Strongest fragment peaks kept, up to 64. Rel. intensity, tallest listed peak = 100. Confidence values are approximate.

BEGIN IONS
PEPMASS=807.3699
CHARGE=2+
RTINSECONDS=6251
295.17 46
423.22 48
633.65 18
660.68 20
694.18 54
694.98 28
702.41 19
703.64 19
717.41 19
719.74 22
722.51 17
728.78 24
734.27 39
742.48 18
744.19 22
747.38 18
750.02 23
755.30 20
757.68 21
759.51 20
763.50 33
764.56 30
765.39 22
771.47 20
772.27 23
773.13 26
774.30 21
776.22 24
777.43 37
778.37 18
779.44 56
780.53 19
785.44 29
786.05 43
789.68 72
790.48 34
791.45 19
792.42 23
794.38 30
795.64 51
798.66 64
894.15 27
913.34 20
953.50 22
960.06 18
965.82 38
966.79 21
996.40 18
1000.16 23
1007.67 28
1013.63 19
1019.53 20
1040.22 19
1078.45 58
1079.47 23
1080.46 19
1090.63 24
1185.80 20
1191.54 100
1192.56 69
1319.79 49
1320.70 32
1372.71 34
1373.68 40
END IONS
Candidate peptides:
* (cam)-IADESFDGDALKFE [0.65]
Neutral mass: 1612.725 Da
What each peak is:
y2	295.17
y3	423.22
b6-H2O	702.41
y6 or y13 2+	722.51
y7	779.44
y7 iso1	780.53
parent-H2O 2+	798.66
b10	1078.45
b10 iso1	1079.47
b11	1191.54
b11 iso1	1192.56
b12	1319.79
b12 iso1	1320.70
y12	1372.71

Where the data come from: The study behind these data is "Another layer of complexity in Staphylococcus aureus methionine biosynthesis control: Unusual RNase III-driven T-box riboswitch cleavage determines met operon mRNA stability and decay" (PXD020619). The sample derives from Staphylococcus aureus subsp. aureus str. Newman. Recorded for this sample: strain: Newman; material: cells; medium: chemically defined medium without methionine; treatment: methionine addition after methionine deprivation; dose: 10 mM methionine; time: 60 min after methionine addition; method: Orbitrap Elite, label-free. Proteolytic enzyme: trypsin. Fragmentation technique: CID. The fragment scans are low resolution (about ±0.5 m/z).